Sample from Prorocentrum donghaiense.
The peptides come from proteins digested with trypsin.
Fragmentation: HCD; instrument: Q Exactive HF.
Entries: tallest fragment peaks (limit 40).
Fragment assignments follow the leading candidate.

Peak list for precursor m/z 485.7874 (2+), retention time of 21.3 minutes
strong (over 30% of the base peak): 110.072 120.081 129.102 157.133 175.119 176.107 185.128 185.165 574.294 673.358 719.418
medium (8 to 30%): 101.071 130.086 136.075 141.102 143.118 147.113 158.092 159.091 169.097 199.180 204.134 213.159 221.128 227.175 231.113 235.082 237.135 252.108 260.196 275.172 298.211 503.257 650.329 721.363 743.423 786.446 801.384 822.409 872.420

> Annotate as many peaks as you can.
y1-H2O 129.102, y1-NH3 130.086, y1 147.113, a2 157.133, b2 185.128, y2 204.134, y3 275.172, b3 298.211, y7 574.294, y8 673.358, y9 786.446

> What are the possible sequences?
IAIVGANGAGK (99%)

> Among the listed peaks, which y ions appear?
y1, y2, y3, y7, y8 and y9.

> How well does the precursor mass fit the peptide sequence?
Error -0.5 ppm vs. calculated m/z 485.7876.